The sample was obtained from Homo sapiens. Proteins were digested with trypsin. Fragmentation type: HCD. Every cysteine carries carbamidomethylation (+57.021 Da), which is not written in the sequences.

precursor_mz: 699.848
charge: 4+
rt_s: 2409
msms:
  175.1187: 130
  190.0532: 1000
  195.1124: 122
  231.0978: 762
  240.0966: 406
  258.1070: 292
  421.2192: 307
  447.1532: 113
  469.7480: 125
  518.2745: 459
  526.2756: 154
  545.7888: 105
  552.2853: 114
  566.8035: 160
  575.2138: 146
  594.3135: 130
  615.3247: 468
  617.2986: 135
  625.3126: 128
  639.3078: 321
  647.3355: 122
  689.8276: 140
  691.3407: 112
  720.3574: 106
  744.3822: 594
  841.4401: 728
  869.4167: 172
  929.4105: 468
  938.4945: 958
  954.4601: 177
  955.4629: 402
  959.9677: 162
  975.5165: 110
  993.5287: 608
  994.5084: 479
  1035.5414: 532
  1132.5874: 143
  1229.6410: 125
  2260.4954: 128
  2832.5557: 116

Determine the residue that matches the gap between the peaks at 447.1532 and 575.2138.
For a gap of 128.0606, the match is glutamine (Q), with residue mass 128.0586.

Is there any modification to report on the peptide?
Yes. On the peptide: acetylation on the N-terminus and oxidation on M1.

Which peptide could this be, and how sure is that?
(+42.01)-M(+15.99)EQQPTRPPQTSQPPPPPPPMPFR
Match confidence: confident

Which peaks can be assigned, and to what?
m/z 175.1187: y1
m/z 190.0532: b1
m/z 195.1124: PP internal
m/z 240.0966: EQ-H2O internal
m/z 258.1070: EQ internal
m/z 421.2192: y7++
m/z 447.1532: b3
m/z 469.7480: y8++
m/z 518.2745: y9++
m/z 566.8035: y10++
m/z 575.2138: b4
m/z 615.3247: y11++
m/z 617.2986: b10-H2O++
m/z 639.3078: PPQTSQ internal
m/z 647.3355: y5
m/z 744.3822: y6
m/z 841.4401: y7
m/z 929.4105: b7
m/z 938.4945: y8
m/z 1035.5414: y9
m/z 1132.5874: y10
m/z 1229.6410: y11